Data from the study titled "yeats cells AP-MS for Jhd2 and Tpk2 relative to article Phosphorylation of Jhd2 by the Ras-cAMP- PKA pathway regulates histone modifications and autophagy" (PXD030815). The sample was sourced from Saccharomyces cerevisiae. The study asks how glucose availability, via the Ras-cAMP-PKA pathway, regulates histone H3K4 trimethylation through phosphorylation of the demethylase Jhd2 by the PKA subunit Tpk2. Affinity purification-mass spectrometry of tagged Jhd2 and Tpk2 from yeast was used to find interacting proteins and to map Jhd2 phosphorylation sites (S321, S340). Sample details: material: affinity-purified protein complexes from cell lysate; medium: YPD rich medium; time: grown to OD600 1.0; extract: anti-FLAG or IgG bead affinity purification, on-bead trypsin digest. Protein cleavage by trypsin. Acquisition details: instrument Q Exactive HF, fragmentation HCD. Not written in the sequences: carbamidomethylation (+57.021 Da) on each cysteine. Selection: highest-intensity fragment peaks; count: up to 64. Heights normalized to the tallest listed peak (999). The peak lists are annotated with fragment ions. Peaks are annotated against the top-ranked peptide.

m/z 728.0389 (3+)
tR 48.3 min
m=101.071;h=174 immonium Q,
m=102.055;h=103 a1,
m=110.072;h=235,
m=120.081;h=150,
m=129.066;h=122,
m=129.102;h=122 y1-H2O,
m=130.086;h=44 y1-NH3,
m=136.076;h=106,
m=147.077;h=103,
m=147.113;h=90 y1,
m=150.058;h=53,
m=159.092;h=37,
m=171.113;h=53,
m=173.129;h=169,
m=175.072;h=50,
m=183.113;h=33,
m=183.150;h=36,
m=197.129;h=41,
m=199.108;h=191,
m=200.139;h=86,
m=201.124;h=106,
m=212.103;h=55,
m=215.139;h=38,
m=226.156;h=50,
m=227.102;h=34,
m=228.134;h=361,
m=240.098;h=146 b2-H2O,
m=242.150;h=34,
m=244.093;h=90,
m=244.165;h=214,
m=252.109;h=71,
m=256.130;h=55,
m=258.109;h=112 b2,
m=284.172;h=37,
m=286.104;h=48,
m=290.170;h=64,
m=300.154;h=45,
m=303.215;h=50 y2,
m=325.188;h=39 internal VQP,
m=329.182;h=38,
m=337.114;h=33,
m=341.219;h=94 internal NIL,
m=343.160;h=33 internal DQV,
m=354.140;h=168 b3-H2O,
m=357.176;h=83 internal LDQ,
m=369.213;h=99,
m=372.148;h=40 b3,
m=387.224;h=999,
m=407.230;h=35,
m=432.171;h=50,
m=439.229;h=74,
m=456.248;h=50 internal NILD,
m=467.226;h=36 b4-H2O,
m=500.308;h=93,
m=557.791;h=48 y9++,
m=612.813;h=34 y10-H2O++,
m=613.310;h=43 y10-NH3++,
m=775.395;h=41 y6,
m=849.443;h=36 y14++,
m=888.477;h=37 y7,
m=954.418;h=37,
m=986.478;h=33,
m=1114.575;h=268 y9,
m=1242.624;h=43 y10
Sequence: EQNILDQVQPEIEEVDRK
Estimated confidence: high
Other candidates: nothing close
PTMs: none
Bond coverage: 9 of 17
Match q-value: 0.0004
Source protein: SMY2 homolog 2 (SYH1, Q02875)
Residues: 373-390
Taxon: Saccharomyces cerevisiae
Observed mass: 2181.095 Da